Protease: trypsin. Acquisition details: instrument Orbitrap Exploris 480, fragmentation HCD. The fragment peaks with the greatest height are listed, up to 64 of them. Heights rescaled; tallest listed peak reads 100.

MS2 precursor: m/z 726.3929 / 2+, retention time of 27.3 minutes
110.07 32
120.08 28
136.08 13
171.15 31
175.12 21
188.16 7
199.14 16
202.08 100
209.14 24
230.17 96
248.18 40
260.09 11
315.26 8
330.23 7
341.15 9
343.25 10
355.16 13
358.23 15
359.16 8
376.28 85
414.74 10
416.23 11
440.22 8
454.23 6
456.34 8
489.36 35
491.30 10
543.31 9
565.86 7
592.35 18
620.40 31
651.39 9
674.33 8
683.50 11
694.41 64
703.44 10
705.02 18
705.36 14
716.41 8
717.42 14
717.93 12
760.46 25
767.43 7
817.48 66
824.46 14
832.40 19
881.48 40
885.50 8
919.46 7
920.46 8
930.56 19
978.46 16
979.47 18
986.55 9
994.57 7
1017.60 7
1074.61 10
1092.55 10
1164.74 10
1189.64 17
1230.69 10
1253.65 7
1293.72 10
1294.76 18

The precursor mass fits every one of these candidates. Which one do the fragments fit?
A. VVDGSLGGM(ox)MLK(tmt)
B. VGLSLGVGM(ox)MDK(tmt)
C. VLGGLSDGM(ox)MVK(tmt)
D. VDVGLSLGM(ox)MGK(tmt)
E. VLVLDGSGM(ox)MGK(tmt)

A, that is, VVDGSLGGM(ox)MLK(tmt).

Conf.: 0.98
Identified fragments: 171.15 a2+, 199.14 b2+, 230.17 tag ion, 260.09 internal DGS, 359.16 internal VDGS, 376.28 y1+, 440.22 b5-H2O+, 489.36 y2+, 620.40 y3+, 703.44 y4-CH4SO+, 760.46 y5-CH4SO+, 767.43 y4+, 817.48 y6-CH4SO+, 824.46 y5+, 832.40 b9+, 881.48 y6+, 930.56 y7-CH4SO+, 994.57 y7+, 1017.60 y8-CH4SO+, 1074.61 y9-CH4SO+, 1189.64 y10-CH4SO+, 1253.65 y10+